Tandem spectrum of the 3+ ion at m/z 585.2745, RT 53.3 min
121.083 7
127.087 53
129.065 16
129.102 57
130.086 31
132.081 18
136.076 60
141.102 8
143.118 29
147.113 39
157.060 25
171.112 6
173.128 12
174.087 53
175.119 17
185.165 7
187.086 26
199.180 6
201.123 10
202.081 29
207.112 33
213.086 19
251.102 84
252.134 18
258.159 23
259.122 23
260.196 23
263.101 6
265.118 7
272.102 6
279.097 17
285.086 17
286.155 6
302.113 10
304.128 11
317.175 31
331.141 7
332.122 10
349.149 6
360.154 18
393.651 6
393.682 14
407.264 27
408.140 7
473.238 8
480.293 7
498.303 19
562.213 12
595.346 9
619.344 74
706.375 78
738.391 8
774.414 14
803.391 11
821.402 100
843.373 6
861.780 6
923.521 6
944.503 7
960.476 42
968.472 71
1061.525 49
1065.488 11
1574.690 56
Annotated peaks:
136.08 → immonium Y
129.10 → y1-18
1061.53 → y9
960.48 → y8
147.11 → y1
130.09 → y1-17
258.16 → a2
260.20 → y2
498.30 → y4
774.41 → y6
408.14 → DYE internal
480.29 → y4-18
286.16 → b2
Proposed sequence: VWDYETGEFEHTLK
Confidence in the match: 0.99
Alternative assignments: none in contention
Chemical formula: C81H112N18O26
Calculated monoisotopic mass: 1752.7995 Da
Share of listed intensity explained: 25%
Bonds covered: 7 of 13
Residues the ladder does not order: V1-W2, D3-E5, G7-E8, F9-E10, H11-T12

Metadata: The sample originates from Schistosoma mansoni. Sample conditions: material: esophageal fragment of adult worm; time: adult, 45 days after mouse infection. Protease used: trypsin. Data were collected on Q Exactive HF.